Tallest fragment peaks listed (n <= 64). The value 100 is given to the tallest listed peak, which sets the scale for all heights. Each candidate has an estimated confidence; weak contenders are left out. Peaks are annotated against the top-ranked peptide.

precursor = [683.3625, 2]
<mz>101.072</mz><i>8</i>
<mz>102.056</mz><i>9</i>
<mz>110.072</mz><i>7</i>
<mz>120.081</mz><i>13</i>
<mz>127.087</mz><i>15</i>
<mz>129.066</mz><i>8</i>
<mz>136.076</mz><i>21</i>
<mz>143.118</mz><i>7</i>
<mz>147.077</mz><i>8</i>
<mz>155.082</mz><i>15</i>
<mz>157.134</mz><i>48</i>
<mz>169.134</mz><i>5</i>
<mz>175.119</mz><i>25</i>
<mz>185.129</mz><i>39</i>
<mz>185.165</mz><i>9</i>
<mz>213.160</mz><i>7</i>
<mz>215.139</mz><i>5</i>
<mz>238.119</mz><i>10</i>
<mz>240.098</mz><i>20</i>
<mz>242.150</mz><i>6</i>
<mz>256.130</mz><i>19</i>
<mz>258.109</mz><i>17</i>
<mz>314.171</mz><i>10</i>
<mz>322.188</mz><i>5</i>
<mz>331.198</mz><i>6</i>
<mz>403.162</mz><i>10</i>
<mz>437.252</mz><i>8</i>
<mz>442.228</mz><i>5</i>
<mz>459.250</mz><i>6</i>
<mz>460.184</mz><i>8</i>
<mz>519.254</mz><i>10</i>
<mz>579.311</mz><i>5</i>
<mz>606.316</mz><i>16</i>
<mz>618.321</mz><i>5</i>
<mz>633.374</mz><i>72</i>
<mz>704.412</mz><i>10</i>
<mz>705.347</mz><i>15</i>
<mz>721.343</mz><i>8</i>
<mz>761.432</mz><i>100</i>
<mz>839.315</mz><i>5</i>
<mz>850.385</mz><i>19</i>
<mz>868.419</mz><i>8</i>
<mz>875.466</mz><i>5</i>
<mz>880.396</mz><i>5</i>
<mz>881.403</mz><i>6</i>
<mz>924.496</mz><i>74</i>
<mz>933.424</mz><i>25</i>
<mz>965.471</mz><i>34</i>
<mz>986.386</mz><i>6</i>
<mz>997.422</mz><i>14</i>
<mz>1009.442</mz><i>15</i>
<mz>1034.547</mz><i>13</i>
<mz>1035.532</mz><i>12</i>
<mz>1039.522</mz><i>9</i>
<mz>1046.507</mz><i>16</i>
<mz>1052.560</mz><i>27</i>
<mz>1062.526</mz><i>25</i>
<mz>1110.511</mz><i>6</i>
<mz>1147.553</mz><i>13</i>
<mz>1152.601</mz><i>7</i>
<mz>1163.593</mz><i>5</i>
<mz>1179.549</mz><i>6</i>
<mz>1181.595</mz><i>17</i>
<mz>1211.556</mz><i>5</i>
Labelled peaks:
mz,ion
101.07,imm Q
102.06,imm E
129.07,internal GA
136.08,imm Y
157.13,a2
175.12,y1
185.13,b2
240.10,internal EQ-H2O
258.11,internal EQ
314.17,b3
437.25,y3
442.23,b4
633.37,y5
704.41,y6
761.43,y7
924.50,y8
1035.53,y9-NH3
1052.56,y9
1163.59,y10-H2O
1181.60,y10
Peptide candidates:
- ALEQYGAPVYVR: very high, 99%
Modified residues: none
Chemical formula: C63H96N16O18
Share of listed intensity explained: 54%
From protein: 4-hydroxy-3-methylbut-2-enyl diphosphate reductase (ispH2, A0ABY3YZ21)

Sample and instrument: The biological source of the sample is Streptomyces rimosus subsp. rimosus. The sample: material: cells. Proteins were cut into peptides with trypsin. Spectra were acquired on Q Exactive HF. Fragment peaks have been charge-reduced to 1+ wherever their charge could be determined.